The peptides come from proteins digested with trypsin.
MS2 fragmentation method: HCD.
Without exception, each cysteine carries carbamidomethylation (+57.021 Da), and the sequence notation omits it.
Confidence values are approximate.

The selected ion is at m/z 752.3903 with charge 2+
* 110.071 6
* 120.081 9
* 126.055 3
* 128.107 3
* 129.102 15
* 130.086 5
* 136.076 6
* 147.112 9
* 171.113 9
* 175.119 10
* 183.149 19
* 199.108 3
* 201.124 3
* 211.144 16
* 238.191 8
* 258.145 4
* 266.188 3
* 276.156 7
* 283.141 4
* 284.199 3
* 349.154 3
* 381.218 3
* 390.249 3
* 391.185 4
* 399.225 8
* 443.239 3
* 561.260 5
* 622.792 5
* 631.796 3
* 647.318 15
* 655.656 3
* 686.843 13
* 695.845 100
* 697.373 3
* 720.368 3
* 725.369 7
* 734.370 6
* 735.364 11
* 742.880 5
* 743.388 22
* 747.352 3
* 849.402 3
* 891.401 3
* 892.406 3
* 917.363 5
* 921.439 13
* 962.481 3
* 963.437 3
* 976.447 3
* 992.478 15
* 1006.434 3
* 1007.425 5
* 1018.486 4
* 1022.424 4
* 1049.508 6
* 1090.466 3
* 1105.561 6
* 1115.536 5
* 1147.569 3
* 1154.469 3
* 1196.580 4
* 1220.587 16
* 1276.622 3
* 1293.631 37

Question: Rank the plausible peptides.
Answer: IPPFSLESNKDEK (confidence 0.99)

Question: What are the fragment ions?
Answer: 120.081 -> F immonium; 129.102 -> y(1)-H2O; 130.086 -> y(1)-NH3; 147.112 -> y(1); 183.149 -> a(2); 201.124 -> internal SL; 211.144 -> b(2); 258.145 -> y(2)-H2O; 276.156 -> y(2); 391.185 -> y(3); 647.318 -> y(11)++; 686.843 -> y(12)-H2O++; 695.845 -> y(12)++; 743.388 -> precursor-H2O++; 849.402 -> y(7); 962.481 -> y(8); 1049.508 -> y(9); 1196.580 -> y(10); 1293.631 -> y(11)